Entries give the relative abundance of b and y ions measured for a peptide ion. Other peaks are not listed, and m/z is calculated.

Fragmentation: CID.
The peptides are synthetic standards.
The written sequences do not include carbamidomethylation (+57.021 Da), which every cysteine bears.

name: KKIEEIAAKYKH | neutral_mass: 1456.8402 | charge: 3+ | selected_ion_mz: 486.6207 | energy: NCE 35
156.077:0.29 = y1
257.197:0.03 = b2
314.687:0.03 = b5++
323.687:0.04 = y5++
359.206:0.05 = y6++
370.281:0.03 = b3
371.229:0.03 = b6++
406.747:0.05 = b7++
415.748:0.16 = y7++
442.266:0.08 = b8++
447.235:0.10 = y3
480.269:0.04 = y8++
499.324:0.03 = b4
506.314:0.04 = b9++
544.790:0.04 = y9++
575.330:0.06 = y4
587.845:0.16 = b10++
601.332:0.39 = y10++
628.366:0.12 = b5
646.367:0.09 = y5
651.893:1.00 = b11++
665.380:0.87 = y11++
717.404:0.08 = y6
741.451:0.04 = b6
812.488:0.03 = b7
830.488:0.03 = y7
883.525:0.05 = b8
1011.620:0.06 = b9
1174.683:0.09 = b10

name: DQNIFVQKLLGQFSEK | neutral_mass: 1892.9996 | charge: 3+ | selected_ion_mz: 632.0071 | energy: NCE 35
244.093:0.29 = b2
255.632:0.01 = y4++
276.155:0.02 = y2
348.172:0.01 = y6++
358.136:0.05 = b3
363.187:0.04 = y3
404.714:0.05 = y7++
461.256:0.03 = y8++
471.220:1.00 = b4
487.259:0.08 = b8++
510.256:0.08 = y4
525.303:0.04 = y9++
543.801:0.12 = b9++
589.332:0.06 = y10++
600.343:0.26 = b10++
618.288:0.15 = b5
638.314:0.07 = y5
692.883:0.07 = b12++
695.336:0.85 = y6
712.401:0.06 = y12++
717.357:0.03 = b6
766.417:0.04 = b13++
768.943:0.77 = y13++
808.420:0.36 = y7
809.933:0.16 = b14++
825.964:0.94 = y14++
845.415:0.03 = b7
874.454:0.11 = b15++
889.994:0.03 = y15++
921.504:0.08 = y8
973.510:0.03 = b8
1086.594:0.04 = b9

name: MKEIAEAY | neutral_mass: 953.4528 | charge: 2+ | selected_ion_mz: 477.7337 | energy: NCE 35
182.081:0.65 = y1
253.118:0.50 = y2
260.143:0.09 = b2
351.678:0.01 = b6++
382.161:0.11 = y3
387.197:0.15 = b7++
389.185:0.05 = b3
412.213:0.03 = y7++
453.198:0.40 = y4
502.269:0.52 = b4
566.282:0.03 = y5
573.307:0.27 = b5
695.325:0.12 = y6
702.349:0.55 = b6
773.386:1.00 = b7
823.420:0.13 = y7

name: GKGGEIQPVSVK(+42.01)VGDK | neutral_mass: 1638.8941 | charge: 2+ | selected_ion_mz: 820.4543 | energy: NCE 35
243.145:0.01 = b3
300.167:0.02 = b4
319.161:0.06 = y3
384.206:0.01 = b8++
418.230:0.06 = y4
429.209:0.04 = b5
433.740:0.02 = b9++
485.782:0.06 = y9++
542.293:0.13 = b6
549.811:0.02 = y10++
588.335:0.11 = y5
611.843:0.02 = b12++
670.352:0.31 = b7
670.875:0.08 = y12++
687.404:0.08 = y6
699.385:0.02 = y13++
727.896:0.04 = y14++
747.402:0.04 = b15++
767.405:0.06 = b8
774.436:0.21 = y7
791.944:0.03 = y15++
866.473:0.10 = b9
873.504:0.03 = y8
953.505:0.04 = b10
970.557:1.00 = y9
1052.573:0.08 = b11
1098.615:0.22 = y10
1211.699:0.19 = y11
1222.679:0.09 = b12
1321.747:0.12 = b13
1340.742:0.03 = y12
1378.769:0.02 = b14
1397.763:0.04 = y13
1454.785:0.07 = y14
1493.796:0.07 = b15

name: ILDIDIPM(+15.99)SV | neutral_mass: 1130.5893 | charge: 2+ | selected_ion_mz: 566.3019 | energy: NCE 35
342.202:0.22 = b3
449.206:1.00 = y4
683.397:0.89 = b6
790.401:0.11 = y7
905.428:0.22 = y8
1014.518:0.11 = b9

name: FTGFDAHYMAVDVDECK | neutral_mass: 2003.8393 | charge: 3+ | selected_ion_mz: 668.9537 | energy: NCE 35
249.123:0.07 = b2
432.692:0.02 = y7++
436.186:0.02 = y3
470.203:0.01 = b8++
535.724:0.02 = b9++
551.213:0.07 = y4
568.240:0.02 = b5
571.242:0.04 = b10++
620.776:0.06 = b11++
650.281:0.10 = y5
678.290:0.01 = b12++
719.310:0.07 = y12++
727.824:0.02 = b13++
765.308:0.18 = y6
776.336:0.05 = b7
785.338:0.03 = b14++
850.358:0.04 = y14++
864.377:0.06 = y7
878.869:1.00 = y15++
929.393:0.13 = y16++
929.874:0.01 = b16++
935.414:0.05 = y8
1066.454:0.01 = y9
1070.440:0.02 = b9
1141.477:0.03 = b10

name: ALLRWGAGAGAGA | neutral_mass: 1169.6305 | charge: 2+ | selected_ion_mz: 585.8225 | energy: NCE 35
185.128:0.03 = b2
218.114:0.02 = y3
275.135:0.11 = y4
298.213:0.02 = b3
346.172:0.03 = y5
384.729:0.05 = b7++
403.194:0.11 = y6
413.240:0.02 = b8++
448.759:0.06 = b9++
454.314:0.24 = b4
474.231:0.07 = y7
477.269:0.27 = b10++
493.762:0.19 = y11++
512.788:1.00 = b11++
531.252:0.19 = y8
541.299:0.91 = b12++
550.304:0.06 = y12++
640.393:0.14 = b5
697.414:0.13 = b6
717.331:0.17 = y9
768.452:0.26 = b7
825.473:0.08 = b8
873.433:0.12 = y10
896.510:0.46 = b9
953.532:0.11 = b10
986.517:0.07 = y11
1024.569:0.09 = b11

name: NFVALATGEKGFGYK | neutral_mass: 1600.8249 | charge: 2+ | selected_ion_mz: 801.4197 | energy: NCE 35
310.176:0.04 = y2
361.187:0.02 = b3
367.198:0.08 = y3
432.224:0.02 = b4
443.227:0.03 = y8++
493.751:0.04 = y9++
514.266:0.06 = y4
516.280:0.03 = b10++
529.269:0.07 = y10++
544.790:0.02 = b11++
545.308:0.04 = b5
571.287:0.23 = y5
585.811:0.19 = y11++
616.345:0.03 = b6
618.325:0.04 = b12++
621.330:0.23 = y12++
646.835:0.04 = b13++
670.864:0.08 = y13++
699.382:0.26 = y6
717.393:0.10 = b7
728.367:0.12 = b14++
744.398:0.10 = y14++
774.414:0.42 = b8
828.425:0.10 = y7
885.446:0.71 = y8
903.457:0.04 = b9
986.494:0.87 = y9
1031.552:0.05 = b10
1057.531:1.00 = y10
1088.573:0.03 = b11
1170.615:0.31 = y11
1235.642:0.04 = b12
1241.652:0.10 = y12
1292.663:0.02 = b13
1340.721:0.02 = y13
1455.727:0.03 = b14

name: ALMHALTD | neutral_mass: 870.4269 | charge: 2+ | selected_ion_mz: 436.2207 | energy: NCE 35
134.045:0.20 = y1
185.128:0.12 = b2
235.092:0.71 = y2
319.178:0.01 = b6++
344.160:0.03 = y6++
348.177:0.04 = y3
369.702:0.37 = b7++
400.702:0.03 = y7++
419.214:0.05 = y4
453.228:0.05 = b4
524.265:0.05 = b5
556.273:0.03 = y5
637.349:1.00 = b6
687.313:0.34 = y6
738.397:0.80 = b7

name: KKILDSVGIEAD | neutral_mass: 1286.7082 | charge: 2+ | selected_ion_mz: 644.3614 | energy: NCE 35
205.082:0.04 = y2
257.197:0.03 = b2
334.124:0.07 = y3
370.281:0.06 = b3
447.209:0.02 = y4
477.803:0.05 = b9++
483.365:0.15 = b4
504.230:0.08 = y5
542.324:0.60 = b10++
577.843:1.00 = b11++
580.314:0.04 = y11++
598.392:0.27 = b5
603.298:0.04 = y6
685.424:0.05 = b6
690.330:0.14 = y7
784.493:0.35 = b7
805.357:0.07 = y8
841.514:0.09 = b8
918.441:0.06 = y9
954.598:0.49 = b9
1031.526:0.03 = y10
1083.641:0.16 = b10
1159.620:0.04 = y11

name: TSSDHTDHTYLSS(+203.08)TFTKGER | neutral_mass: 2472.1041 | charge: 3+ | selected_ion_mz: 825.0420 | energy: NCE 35
361.183:0.16 = y3
369.201:0.04 = y6++
391.146:0.12 = b4
441.173:0.04 = b8++
489.278:0.16 = y4
491.697:0.24 = b9++
528.205:0.16 = b5
564.780:0.32 = y8++
573.228:0.44 = b10++
590.326:0.16 = y5
608.296:0.08 = y9++
629.253:0.44 = b6
664.838:0.32 = y10++
673.286:0.40 = b12++
737.394:0.48 = y6
744.279:0.72 = b7
746.370:0.52 = y11++
796.894:0.40 = y12++
838.442:0.12 = y7
865.423:0.36 = y13++
881.338:0.20 = b8
922.937:0.20 = y14++
942.400:0.08 = b15++
973.461:0.48 = y15++
982.386:0.16 = b9
992.924:0.04 = b16++
1041.990:1.00 = y16++
1056.971:0.04 = b17++
1085.482:0.08 = b18++
1099.503:0.08 = y17++
1128.553:0.40 = y8
1143.019:0.32 = y18++
1145.449:0.16 = b10
1150.004:0.12 = b19++
1215.585:0.28 = y9
1258.533:0.12 = b11
1328.669:0.08 = y10
1345.566:0.04 = b12